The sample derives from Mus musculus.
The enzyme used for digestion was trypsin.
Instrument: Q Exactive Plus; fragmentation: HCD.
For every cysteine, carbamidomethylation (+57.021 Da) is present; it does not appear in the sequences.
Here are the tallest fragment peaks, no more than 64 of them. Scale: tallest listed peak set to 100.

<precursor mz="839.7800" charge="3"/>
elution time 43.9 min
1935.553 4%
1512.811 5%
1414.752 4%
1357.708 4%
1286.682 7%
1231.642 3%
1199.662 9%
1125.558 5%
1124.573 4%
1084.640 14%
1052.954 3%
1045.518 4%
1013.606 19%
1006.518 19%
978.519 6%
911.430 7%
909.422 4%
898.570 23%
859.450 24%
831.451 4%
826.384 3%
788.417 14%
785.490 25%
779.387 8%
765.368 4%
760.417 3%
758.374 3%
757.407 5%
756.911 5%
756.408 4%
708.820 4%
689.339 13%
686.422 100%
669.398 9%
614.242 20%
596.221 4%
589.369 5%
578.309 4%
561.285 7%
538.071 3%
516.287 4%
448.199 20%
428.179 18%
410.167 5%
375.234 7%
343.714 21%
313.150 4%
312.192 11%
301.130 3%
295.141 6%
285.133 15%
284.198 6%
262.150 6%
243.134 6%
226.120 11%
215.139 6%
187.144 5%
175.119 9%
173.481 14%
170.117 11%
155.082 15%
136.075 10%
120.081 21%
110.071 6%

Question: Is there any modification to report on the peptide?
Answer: Yes, record hydroxyisobutyrylation on K19.

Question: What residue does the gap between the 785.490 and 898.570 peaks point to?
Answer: The peaks are 113.080 apart, matching leucine or isoleucine (L/I) with residue mass 113.084.

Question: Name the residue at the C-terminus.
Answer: R, arginine.

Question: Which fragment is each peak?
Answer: 175.12 is y1 +R, 262.15 is y2 +S, 375.23 is y3 +L, 589.37 is y4 +K[hydroxyisobutyryl], 686.42 is y5 +P, 343.71 is y5 2+, 785.49 is y6 +V, 898.57 is y7 +L, 1013.61 is y8 +D, 1084.64 is y9 +A, 1199.66 is y10 +D, 1286.68 is y11 +S, 1414.75 is y13 +GA, 756.41 is y14 2+ +P, 285.13 is b2 +FH, 448.20 is b3 +Y, 561.29 is b4 +L, 689.34 is b5 +Q, 788.42 is b6 +V, 859.45 is b7 +A, 1006.52 is b8 +F, 1231.64 is b11 +PGA, 669.40 is y5-NH3, 760.42 is a6, 831.45 is a7, 978.52 is a8, 155.08 is internal-PG, 226.12 is internal-PGA, 284.20 is internal-PK[hydroxyisobutyryl]-CO, 301.13 is internal-HY, 312.19 is internal-PK[hydroxyisobutyryl], 313.15 is internal-PGAS, 428.18 is internal-PGASD, 110.07 is imm. H, 120.08 is imm. F, 136.08 is imm. Y, 756.91 is y14 2+ 13C, 757.41 is y14 2+ 13C2

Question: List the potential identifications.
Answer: FHYLQVAFPGASDADLVPK[hydroxyisobutyryl]LSR (90%)

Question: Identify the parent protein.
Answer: ArfGAP with dual PH domains 1 (Adap1, E9PY16), residues 230 to 251.

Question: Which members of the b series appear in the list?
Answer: b2, b3, b4, b5, b6, b7, b8 and b11.

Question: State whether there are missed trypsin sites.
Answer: No, none.

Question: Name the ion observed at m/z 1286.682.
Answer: m/z 1286.682, ion y11, the last 11 residues (SDADLVPKLSR), charge 1+.